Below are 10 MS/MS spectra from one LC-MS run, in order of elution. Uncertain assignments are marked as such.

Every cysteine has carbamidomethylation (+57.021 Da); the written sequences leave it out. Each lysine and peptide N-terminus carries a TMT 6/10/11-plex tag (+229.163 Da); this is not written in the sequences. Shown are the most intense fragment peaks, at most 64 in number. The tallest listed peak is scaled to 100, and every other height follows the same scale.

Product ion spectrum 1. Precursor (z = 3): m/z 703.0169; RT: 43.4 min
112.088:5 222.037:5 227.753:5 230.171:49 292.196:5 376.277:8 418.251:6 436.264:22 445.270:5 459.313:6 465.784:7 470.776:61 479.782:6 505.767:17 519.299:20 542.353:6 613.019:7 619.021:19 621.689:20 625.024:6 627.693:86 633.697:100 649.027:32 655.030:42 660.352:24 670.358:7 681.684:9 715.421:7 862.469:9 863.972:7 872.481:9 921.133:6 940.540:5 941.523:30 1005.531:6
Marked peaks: 376.277 -> y1, 418.251 -> b2, 519.299 -> b3, 715.421 -> b5, 436.264 -> b6^2, 459.313 -> y2-CH4SO, 1005.531 -> y8-CH4SO, 940.540 -> b7-H3PO4, 470.776 -> b7-H3PO4^2, 681.684 -> precursor-CH4SO^3, 112.088 -> imm. R-NH3, 230.171 -> intact tag
Call: TSTPVRS[Phospho]PGGSTM[Oxidation]M[Oxidation]K
Estimated confidence: 75%
Alternatives: TSTPVRSPGGS[Phospho]TM[Oxidation]M[Oxidation]K - 15%; TSTPVRSPGGST[Phospho]M[Oxidation]M[Oxidation]K - 10%
Protein match: Paralemmin-1 (Palm, Q9Z0P4); Location: 151-165; Observed mass: 2106.029 Da

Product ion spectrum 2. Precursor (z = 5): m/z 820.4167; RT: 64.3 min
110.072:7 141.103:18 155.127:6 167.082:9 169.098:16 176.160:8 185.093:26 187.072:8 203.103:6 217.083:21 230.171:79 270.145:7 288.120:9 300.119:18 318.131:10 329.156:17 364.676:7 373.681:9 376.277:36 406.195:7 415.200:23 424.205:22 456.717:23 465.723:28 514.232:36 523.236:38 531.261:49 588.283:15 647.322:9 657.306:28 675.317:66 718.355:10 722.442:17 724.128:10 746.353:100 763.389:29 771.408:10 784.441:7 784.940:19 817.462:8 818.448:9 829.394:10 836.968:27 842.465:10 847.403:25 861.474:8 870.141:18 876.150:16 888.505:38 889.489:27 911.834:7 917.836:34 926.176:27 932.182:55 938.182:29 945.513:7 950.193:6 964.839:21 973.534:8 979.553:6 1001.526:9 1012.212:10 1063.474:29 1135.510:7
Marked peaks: 376.277 -> y1, 818.448 -> y5, 889.489 -> y6, 531.261 -> b3, 588.283 -> b4, 675.317 -> b5, 746.353 -> b6, 847.403 -> b7, 1063.474 -> b9, 657.306 -> b5-H2O, 829.394 -> b7-H2O, 647.322 -> a5, 718.355 -> a6, 270.145 -> internal-PAT, 288.120 -> internal-TDA, 300.119 -> internal-TTD-H2O, 318.131 -> internal-TTD, 784.441 -> internal-PKAEE, 230.171 -> intact tag
Call: EGDGSATTDAAPATS[Phospho]PKAEEPSKAGDAPSEEK
Estimated confidence: 50%
Alternatives: EGDGSATTDAAPATSPKAEEPS[Phospho]KAGDAPSEEK - 15%; EGDGSATT[Phospho]DAAPATSPKAEEPSKAGDAPSEEK - 15%; EGDGSATTDAAPAT[Phospho]SPKAEEPSKAGDAPSEEK - 10%
Protein match: Neuromodulin (Gap43, P06837); Location: 82-113; Observed mass: 4097.047 Da

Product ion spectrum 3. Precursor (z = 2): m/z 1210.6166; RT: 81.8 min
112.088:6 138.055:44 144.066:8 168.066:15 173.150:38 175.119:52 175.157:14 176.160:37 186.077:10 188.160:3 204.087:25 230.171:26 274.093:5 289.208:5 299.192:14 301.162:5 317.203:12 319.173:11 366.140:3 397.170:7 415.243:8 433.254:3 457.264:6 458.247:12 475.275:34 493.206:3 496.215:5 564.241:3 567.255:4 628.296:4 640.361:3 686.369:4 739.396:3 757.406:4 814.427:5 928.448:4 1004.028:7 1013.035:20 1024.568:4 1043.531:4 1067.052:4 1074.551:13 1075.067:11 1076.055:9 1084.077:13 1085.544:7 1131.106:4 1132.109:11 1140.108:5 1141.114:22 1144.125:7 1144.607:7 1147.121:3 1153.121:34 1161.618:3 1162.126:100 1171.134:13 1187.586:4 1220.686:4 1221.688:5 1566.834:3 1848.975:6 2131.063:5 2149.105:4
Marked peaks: 175.119 -> y1, 475.275 -> y4, 317.203 -> b1, 686.369 -> b6, 757.406 -> b7, 814.427 -> b8, 1024.568 -> b10, 457.264 -> y4-H2O, 458.247 -> y4-NH3, 1085.544 -> y10-NH3, 739.396 -> b7-H2O, 1220.686 -> b12-H3PO4, 289.208 -> a1, 1161.618 -> precursor-H3PO4^2, 301.162 -> internal-GSR, 628.296 -> internal-PSQSLD, 112.088 -> imm. R-NH3, 230.171 -> intact tag, 1221.688 -> b12-H3PO4 M+1
Call: SPSGGAAGPLLT[Phospho]PSQSLDGSRR
Estimated confidence: 85%
Error: +5.2 ppm; Matched intensity: 26%; Protein match: BTB/POZ domain-containing protein KCTD12 (Kctd12, Q6WVG3); Location: 187-208; Observed mass: 2419.219 Da

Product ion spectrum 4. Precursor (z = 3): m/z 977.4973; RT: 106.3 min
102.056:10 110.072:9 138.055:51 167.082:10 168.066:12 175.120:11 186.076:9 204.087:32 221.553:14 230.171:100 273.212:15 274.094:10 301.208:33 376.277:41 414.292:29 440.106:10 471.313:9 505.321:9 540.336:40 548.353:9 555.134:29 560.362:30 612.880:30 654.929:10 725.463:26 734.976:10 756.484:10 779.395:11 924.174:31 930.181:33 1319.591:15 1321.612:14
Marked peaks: 376.277 -> y1, 505.321 -> y2, 779.395 -> y4, 301.208 -> b1, 414.292 -> b2, 471.313 -> b3, 1319.591 -> y9-CH4SO, 540.336 -> b4-H3PO4, 548.353 -> b7-H3PO4^2, 725.463 -> b10-H3PO4^2, 273.212 -> a1, 102.056 -> imm. E, 230.171 -> intact tag
Call: ALGS[Phospho]PTKQLLPCEM[Oxidation]ACNEK
Estimated confidence: 98%
Error: -0.7 ppm; Matched intensity: 49%; Protein match: N-acetylneuraminate-9-phosphate synthase (Nans, Q99J77); Location: 272-290; Observed mass: 2929.470 Da

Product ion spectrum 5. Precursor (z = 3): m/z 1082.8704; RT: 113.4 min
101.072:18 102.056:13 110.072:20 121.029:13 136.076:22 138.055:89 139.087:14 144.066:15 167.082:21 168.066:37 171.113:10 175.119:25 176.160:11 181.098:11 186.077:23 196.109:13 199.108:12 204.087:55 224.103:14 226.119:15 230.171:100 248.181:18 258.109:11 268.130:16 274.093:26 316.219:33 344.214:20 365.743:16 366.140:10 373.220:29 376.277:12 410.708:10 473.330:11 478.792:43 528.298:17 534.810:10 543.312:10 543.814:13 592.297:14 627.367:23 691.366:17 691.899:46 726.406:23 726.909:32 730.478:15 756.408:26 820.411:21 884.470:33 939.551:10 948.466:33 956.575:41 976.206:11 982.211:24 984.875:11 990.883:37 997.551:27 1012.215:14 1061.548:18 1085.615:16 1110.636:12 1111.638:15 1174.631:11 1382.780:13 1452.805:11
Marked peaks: 175.119 -> y1, 373.220 -> y3, 730.478 -> y4, 365.743 -> y4^2, 956.575 -> y6, 478.792 -> y6^2, 1085.615 -> y7, 543.312 -> y7^2, 1382.780 -> y10, 691.899 -> y10^2, 344.214 -> b1, 592.297 -> b3, 691.366 -> b4, 820.411 -> b5, 948.466 -> b6, 1061.548 -> b7, 1174.631 -> b8, 939.551 -> y6-NH3, 726.406 -> y11-H3PO4^2, 528.298 -> b3-CH4SO, 627.367 -> b4-CH4SO, 756.408 -> b5-CH4SO, 884.470 -> b6-CH4SO, 997.551 -> b7-CH4SO, 1110.636 -> b8-CH4SO, 316.219 -> a1, 101.072 -> imm. Q, 102.056 -> imm. E, 230.171 -> intact tag, 543.814 -> y7^2 M+1, 726.909 -> y11-H3PO4^2 M+1, 1111.638 -> b8-CH4SO M+1
Call: NM[Oxidation]TVEQLLTGS[Phospho]PTS[Phospho]PTVEPEKPTR
Estimated confidence: 55%
Alternatives: NM[Oxidation]TVEQLLTGSPT[Phospho]S[Phospho]PTVEPEKPTR - 20%; NM[Oxidation]TVEQLLT[Phospho]GSPTS[Phospho]PTVEPEKPTR - 15%
Protein match: (E3-independent) E2 ubiquitin-conjugating enzyme UBE2O (Ube2o, Q6ZPJ3); Location: 823-846; Observed mass: 3245.589 Da

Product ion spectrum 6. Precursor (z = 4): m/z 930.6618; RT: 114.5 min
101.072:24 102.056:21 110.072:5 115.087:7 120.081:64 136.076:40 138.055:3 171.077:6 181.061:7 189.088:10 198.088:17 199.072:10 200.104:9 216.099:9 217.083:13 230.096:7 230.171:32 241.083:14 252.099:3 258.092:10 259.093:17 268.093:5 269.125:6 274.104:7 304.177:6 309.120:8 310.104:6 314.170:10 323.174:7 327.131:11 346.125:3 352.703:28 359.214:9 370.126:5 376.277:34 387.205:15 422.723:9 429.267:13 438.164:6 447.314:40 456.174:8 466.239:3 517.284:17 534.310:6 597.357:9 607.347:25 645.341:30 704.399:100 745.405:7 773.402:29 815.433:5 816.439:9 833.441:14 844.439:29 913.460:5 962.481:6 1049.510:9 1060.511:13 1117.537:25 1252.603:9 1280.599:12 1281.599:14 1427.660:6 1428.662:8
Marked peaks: 376.277 -> y1, 447.314 -> y2, 607.347 -> y3, 304.177 -> y3^2, 704.399 -> y4, 352.703 -> y4^2, 833.441 -> y5, 962.481 -> y6, 1049.510 -> y7, 359.214 -> b1, 517.284 -> b3, 645.341 -> b4, 773.402 -> b5, 844.439 -> b6, 1060.511 -> b8, 1117.537 -> b9, 1280.599 -> b10, 1427.660 -> b11, 815.433 -> y5-H2O, 913.460 -> b7-H2O, 745.405 -> a5, 816.439 -> a6, 1252.603 -> a10, 189.088 -> internal-SE-CO, 198.088 -> internal-SQ-H2O, 199.072 -> internal-SE-H2O, 200.104 -> internal-QA, 216.099 -> internal-SQ, 217.083 -> internal-SE, 230.096 -> internal-PC-CO, 241.083 -> internal-EE-H2O, 258.092 -> internal-PC, 259.093 -> internal-EE, 274.104 -> internal-SEG, 346.125 -> internal-SEE, 101.072 -> imm. Q, 102.056 -> imm. E, 120.081 -> imm. F, 136.076 -> imm. Y, 230.171 -> intact tag, 1281.599 -> b10 M+1, 1428.662 -> b11 M+1
Call: EGTQQASEGYFSQS[Phospho]QEEEFAQSEEPCAK
Estimated confidence: 50%
Alternatives: EGTQQASEGYFS[Phospho]QSQEEEFAQSEEPCAK - 40%
Protein match: Drebrin (Dbn1, A0A0R4J1E3); Location: 600-627; Observed mass: 3718.618 Da

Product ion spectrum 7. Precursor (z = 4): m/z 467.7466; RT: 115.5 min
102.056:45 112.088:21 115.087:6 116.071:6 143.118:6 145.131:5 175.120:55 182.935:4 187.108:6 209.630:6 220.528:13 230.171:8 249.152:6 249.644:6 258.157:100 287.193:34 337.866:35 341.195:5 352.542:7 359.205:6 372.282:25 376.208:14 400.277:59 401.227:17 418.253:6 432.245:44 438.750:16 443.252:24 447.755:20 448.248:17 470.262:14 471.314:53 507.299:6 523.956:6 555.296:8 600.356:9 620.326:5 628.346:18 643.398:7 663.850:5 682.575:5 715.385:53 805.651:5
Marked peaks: 175.120 -> y1, 418.253 -> y3, 209.630 -> y3^2, 258.157 -> y4^2, 359.205 -> y6^2, 287.193 -> b1, 400.277 -> b2, 471.314 -> b3, 600.356 -> b4, 715.385 -> b5, 401.227 -> y3-NH3, 249.152 -> y4-H2O^2, 249.644 -> y4-NH3^2, 628.346 -> b10-H3PO4^2, 372.282 -> a2, 443.252 -> precursor-H3PO4^4, 341.195 -> internal-PSR, 102.056 -> imm. E, 112.088 -> imm. R-NH3, 230.171 -> intact tag
Call: GLAEDVT[Phospho]RTTPSRR
Estimated confidence: 45%
Alternatives: GLAEDVTRTT[Phospho]PSRR - 35%; GLAEDVTRT[Phospho]TPSRR - 10%
Protein match: Paralemmin-1 (Palm, Q9Z0P4); Location: 257-270; Observed mass: 1866.957 Da

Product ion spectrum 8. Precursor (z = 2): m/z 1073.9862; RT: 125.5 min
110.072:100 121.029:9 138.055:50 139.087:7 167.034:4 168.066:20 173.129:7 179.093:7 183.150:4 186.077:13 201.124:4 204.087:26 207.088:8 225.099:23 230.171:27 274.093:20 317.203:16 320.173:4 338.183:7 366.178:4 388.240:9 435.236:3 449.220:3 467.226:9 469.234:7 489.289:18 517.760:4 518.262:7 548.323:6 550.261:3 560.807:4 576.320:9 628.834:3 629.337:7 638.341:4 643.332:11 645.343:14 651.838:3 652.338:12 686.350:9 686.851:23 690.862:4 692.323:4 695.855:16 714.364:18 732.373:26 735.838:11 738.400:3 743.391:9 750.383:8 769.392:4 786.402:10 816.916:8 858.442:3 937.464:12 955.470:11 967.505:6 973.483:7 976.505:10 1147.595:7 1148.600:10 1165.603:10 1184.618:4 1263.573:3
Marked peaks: 449.220 -> y4, 317.203 -> b1, 388.240 -> b2, 489.289 -> b3, 576.320 -> b4, 750.383 -> b6, 201.124 -> y2-H2O, 645.343 -> b5-H2O, 732.373 -> b6-H2O, 973.483 -> b9-H3PO4, 1263.573 -> b11-H2O, 548.323 -> a4, 110.072 -> imm. H, 230.171 -> intact tag
Call: SATSSSPGS[Phospho]PIHS[Phospho]LETSL
Estimated confidence: 30%
Alternatives: SATSSSPGS[Phospho]PIHSLETS[Phospho]L - 25%; SATSSSPGS[Phospho]PIHSLET[Phospho]SL - 15%
Observed mass: 2145.958 Da

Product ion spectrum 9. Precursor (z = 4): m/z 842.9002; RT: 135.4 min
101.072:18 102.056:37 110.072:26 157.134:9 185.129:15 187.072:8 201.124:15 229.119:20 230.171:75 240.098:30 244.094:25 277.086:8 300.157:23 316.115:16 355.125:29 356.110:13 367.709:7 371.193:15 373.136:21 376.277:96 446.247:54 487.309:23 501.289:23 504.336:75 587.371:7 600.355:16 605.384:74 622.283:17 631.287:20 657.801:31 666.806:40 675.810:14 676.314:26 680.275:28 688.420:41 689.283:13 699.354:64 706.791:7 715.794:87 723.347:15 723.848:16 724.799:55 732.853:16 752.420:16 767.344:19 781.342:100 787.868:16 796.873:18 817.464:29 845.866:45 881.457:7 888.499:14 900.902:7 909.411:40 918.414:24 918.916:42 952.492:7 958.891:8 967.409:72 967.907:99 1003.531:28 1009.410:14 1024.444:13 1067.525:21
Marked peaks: 376.277 -> y1, 504.336 -> y2, 605.384 -> y3, 752.420 -> y4, 881.457 -> y5, 952.492 -> y6, 1067.525 -> y7, 446.247 -> b2, 1009.410 -> b7, 689.283 -> b11^2, 724.799 -> b12^2, 781.342 -> b13^2, 845.866 -> b14^2, 967.409 -> b16^2, 487.309 -> y2-NH3, 587.371 -> y3-H2O, 688.420 -> y4-CH4SO, 367.709 -> y4-H2O^2, 817.464 -> y5-CH4SO, 888.499 -> y6-CH4SO, 1003.531 -> y7-CH4SO, 699.354 -> b5-H3PO4, 680.275 -> b11-H2O^2, 675.810 -> b12-H3PO4^2, 715.794 -> b12-H2O^2, 796.873 -> b14-H3PO4^2, 918.414 -> b16-H3PO4^2, 958.891 -> b16-NH3^2, 157.134 -> internal-AI-CO, 185.129 -> internal-AI, 187.072 -> internal-DA, 201.124 -> internal-DL-CO, 229.119 -> internal-DL, 244.094 -> internal-QD, 277.086 -> internal-EM[Oxidation], 300.157 -> internal-DLA, 316.115 -> internal-DAE, 355.125 -> internal-EQD-H2O, 371.193 -> internal-IEQ, 373.136 -> internal-EQD, 101.072 -> imm. Q, 102.056 -> imm. E, 110.072 -> imm. H, 230.171 -> intact tag, 918.916 -> b16-H3PO4^2 M+1, 967.907 -> b16^2 M+1
Call: SEPSS[Phospho]PDHGSSAIEQDLAALDAEM[Oxidation]TQK
Estimated confidence: 65%
Alternatives: SEPS[Phospho]SPDHGSSAIEQDLAALDAEM[Oxidation]TQK - 35%
Observed mass: 3367.572 Da

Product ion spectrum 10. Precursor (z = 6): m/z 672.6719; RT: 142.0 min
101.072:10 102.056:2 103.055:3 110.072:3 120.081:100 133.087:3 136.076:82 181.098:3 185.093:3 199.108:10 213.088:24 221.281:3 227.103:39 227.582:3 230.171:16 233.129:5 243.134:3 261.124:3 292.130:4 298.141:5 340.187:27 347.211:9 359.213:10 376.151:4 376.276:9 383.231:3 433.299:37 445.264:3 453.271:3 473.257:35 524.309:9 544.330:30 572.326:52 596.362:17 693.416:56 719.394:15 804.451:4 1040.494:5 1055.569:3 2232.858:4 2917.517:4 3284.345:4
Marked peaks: 376.276 -> y1, 433.299 -> y2, 596.362 -> y3, 693.416 -> y4, 347.211 -> y4^2, 1055.569 -> y7, 359.213 -> b1, 473.257 -> b2, 572.326 -> b3, 719.394 -> b4, 804.451 -> y5-NH3, 445.264 -> a2, 544.330 -> a3, 185.093 -> internal-PD-CO, 199.108 -> internal-PE-CO, 213.088 -> internal-PD, 227.103 -> internal-PE, 233.129 -> internal-PY-CO, 243.134 -> internal-EI, 261.124 -> internal-PY, 292.130 -> internal-YQ, 298.141 -> internal-APE, 340.187 -> internal-PEI, 376.151 -> internal-PDY, 453.271 -> internal-PEII, 524.309 -> internal-PEIIA, 101.072 -> imm. Q, 102.056 -> imm. E, 120.081 -> imm. F, 136.076 -> imm. Y, 230.171 -> intact tag
Call: ENVFPGSTTRTFCGT[Phospho]PDYIAPEIIAYQPYGK
Estimated confidence: 40%
Alternatives: ENVFPGS[Phospho]TTRTFCGTPDYIAPEIIAYQPYGK - 15%; ENVFPGSTTRTFCGTPDY[Phospho]IAPEIIAYQPYGK - 10%; ENVFPGSTTRT[Phospho]FCGTPDYIAPEIIAYQPYGK - 10%
Observed mass: 4029.988 Da

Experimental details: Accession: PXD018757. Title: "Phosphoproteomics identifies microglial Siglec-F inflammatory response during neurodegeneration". The specimen is from Mus musculus. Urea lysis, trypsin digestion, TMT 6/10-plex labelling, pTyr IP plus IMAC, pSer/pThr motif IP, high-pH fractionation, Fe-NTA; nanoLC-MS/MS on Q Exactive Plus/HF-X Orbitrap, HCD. Conditions of this sample: method: TMT labelled, phosphopeptide enrichment, LC-MS/MS. Digestion enzyme: trypsin. Fragmentation technique: HCD.